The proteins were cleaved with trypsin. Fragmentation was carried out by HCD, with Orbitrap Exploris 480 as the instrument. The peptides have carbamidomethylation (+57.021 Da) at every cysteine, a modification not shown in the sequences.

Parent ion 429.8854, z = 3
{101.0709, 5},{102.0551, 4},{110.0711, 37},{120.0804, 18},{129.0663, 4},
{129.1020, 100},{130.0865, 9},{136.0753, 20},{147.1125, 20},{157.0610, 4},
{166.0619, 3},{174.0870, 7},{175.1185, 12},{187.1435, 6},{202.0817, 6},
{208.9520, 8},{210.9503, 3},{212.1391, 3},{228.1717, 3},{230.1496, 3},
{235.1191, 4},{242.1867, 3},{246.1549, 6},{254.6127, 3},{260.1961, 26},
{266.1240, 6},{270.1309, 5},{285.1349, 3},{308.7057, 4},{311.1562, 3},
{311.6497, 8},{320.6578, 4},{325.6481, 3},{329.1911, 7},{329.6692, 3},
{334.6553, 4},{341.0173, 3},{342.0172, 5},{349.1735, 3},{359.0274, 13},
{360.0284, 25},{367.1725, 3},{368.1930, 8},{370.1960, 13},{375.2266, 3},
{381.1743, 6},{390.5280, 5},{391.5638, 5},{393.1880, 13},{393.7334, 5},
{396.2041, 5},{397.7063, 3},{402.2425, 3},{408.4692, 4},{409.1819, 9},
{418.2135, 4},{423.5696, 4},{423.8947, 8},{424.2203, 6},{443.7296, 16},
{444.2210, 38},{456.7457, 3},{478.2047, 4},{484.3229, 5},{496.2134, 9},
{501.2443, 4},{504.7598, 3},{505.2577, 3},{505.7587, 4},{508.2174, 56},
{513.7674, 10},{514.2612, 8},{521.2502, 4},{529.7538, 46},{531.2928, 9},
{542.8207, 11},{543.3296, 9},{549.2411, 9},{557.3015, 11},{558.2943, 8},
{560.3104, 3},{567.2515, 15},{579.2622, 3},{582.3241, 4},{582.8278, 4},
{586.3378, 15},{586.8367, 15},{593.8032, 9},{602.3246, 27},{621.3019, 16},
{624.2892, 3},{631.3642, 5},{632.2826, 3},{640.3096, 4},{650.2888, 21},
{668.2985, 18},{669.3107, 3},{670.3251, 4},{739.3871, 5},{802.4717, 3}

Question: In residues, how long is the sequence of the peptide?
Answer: It has 11 residues.

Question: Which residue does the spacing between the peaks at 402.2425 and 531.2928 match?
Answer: Between the peaks lies a gap of 129.0503, matching glutamate (E), for which the residue mass is 129.0426.

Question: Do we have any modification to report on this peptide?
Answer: No, none to report.

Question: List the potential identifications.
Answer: TKGDFHAENIR
Probability: 99%

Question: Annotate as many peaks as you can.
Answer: 175.12 y1 | 402.24 y3 | 531.29 y4 | 602.32 y5 | 739.39 y6 | 370.20 y6^2 | 443.73 y7^2 | 501.24 y8^2 | 529.75 y9^2 | 593.80 y10^2 | 396.20 y10^3 | 230.15 b2 | 514.26 y4-NH3 | 212.14 b2-H2O | 102.06 imm. E | 110.07 imm. H | 120.08 imm. F
Probably co-isolated: AGHTEATIDM[Oxidation]AR [z=3] - 129.07 b2 | 246.15 y2 | 266.12 b3 | 367.17 b4 | 393.19 y3 | 496.21 b5 | 508.22 y4 | 567.25 b6 | 621.30 y5 | 668.30 b7